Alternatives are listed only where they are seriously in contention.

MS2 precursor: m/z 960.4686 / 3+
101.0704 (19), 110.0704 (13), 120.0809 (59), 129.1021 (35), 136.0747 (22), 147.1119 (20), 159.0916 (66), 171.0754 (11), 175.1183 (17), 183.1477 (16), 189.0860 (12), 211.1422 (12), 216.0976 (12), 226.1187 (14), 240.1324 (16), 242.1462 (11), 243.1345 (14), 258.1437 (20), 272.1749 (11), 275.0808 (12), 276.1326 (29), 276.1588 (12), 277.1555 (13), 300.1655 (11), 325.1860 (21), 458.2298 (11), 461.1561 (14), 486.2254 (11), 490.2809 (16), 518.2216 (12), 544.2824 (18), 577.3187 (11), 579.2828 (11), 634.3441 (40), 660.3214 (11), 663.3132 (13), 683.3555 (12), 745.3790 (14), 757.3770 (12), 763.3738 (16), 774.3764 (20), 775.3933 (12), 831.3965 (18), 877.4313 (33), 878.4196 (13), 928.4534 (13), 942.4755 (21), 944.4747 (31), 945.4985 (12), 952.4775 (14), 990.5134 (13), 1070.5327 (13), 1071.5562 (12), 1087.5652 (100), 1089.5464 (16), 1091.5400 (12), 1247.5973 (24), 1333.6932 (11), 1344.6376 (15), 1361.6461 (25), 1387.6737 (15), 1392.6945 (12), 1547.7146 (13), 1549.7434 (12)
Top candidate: STQNSKQGIFQLWNC(+57.02)PLNEGSTIEK
Chance of being right: 99%
Modified residues: carbamidomethylation on C15; Molecular formula: C124H195N35O42S; Explained intensity: 67%; Measured neutral mass: 2878.384 Da; Order taken from the database: S1-T2, Q3-S5, K6-Q7, Q11-L12, T22-I23
Peak labels: Q immonium = 101.0704 | F immonium = 120.0809 | y1-H2O = 129.1021 | y1 = 147.1119 | W immonium = 159.0916 | b2-H2O = 171.0754 | int. PL-CO = 183.1477 | b2 = 189.0860 | int. PL = 211.1422 | int. IE = 243.1345 | y2-H2O = 258.1437 | int. NC(+57.02) = 275.0808 | int. FQ = 276.1326 | y2 = 276.1588 | int. PLN = 325.1860 | y4 = 490.2809 | b5 = 518.2216 | y10++ = 544.2824 | y5 = 577.3187 | y6 = 634.3441 | y7-H2O = 745.3790 | y7 = 763.3738 | b7 = 774.3764 | b8 = 831.3965 | y8 = 877.4313 | b9 = 944.4747 | y9 = 990.5134 | y10-NH3 = 1070.5327 | y10 = 1087.5652 | b10 = 1091.5400 | y11 = 1247.5973 | y12 = 1361.6461 | y24-H2O++ = 1387.6737 | y13 = 1547.7146

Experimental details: Conditions of this sample: run type: standard. Which fragmentation method? HCD. These are synthetic peptides, not a digest.